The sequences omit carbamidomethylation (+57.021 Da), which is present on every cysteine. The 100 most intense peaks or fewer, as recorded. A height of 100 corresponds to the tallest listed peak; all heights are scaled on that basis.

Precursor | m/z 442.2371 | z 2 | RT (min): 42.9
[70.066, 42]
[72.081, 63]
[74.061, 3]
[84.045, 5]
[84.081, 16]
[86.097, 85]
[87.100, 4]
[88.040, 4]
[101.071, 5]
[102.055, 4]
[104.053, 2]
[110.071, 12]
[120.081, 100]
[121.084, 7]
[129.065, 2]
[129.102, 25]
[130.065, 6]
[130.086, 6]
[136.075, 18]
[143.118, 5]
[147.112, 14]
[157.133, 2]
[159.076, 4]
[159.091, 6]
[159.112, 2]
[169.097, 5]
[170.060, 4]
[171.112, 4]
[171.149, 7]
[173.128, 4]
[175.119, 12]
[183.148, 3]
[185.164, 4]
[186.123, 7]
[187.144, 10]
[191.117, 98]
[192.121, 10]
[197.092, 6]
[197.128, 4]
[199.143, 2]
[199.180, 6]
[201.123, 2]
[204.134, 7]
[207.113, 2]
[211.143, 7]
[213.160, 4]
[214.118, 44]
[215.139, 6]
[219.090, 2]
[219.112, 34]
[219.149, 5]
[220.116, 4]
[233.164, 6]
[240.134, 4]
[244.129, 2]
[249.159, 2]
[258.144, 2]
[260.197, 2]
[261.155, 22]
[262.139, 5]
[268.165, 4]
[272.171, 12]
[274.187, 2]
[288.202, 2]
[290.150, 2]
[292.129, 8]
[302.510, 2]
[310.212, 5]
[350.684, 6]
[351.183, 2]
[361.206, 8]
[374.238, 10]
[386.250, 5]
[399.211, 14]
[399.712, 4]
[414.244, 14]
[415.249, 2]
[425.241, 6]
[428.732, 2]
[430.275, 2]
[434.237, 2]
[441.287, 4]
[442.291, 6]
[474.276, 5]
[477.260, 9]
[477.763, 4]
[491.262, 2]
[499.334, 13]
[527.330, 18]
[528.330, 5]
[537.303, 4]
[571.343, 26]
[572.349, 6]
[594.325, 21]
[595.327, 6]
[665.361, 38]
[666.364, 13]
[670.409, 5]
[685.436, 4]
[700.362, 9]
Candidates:
  AFAGYLGGK [near certain, 99%]
Modifications: none
Calculated mass: 882.4600 Da
Mass error: -0.3 ppm
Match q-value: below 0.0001
From protein: S-formylglutathione hydrolase (A0A7M7Q0H1)
Protein positions: 188-196
Order taken from the database: A1-F2
Peak labels: 84.081 (imm(K-NH3)), 86.097 (imm(L/I)), 87.100 (imm(L/I) isotope), 101.071 (AG-CO internal), 120.081 (imm(F)), 121.084 (imm(F) isotope), 129.065 (AG internal), 129.102 (y1-H2O), 130.086 (y1-NH3), 136.075 (imm(Y)), 143.118 (LG-CO internal), 147.112 (y1), 171.112 (LG internal), 186.123 (y2-H2O), 191.117 (a2), 192.121 (a2 isotope), 204.134 (y2), 219.112 (b2), 220.116 (b2 isotope), 244.129 (y3-NH3), 261.155 (y3), 290.150 (b3), 292.129 (AGY internal), 374.238 (y4), 537.303 (y5), 594.325 (y6), 595.327 (y6 isotope), 665.361 (y7), 666.364 (y7 isotope)

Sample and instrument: Species of origin: Nasonia vitripennis. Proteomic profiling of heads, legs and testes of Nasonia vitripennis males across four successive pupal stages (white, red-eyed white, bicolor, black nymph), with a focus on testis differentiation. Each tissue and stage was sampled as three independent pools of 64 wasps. The digestion used trypsin. The measurements were made on Q Exactive HF.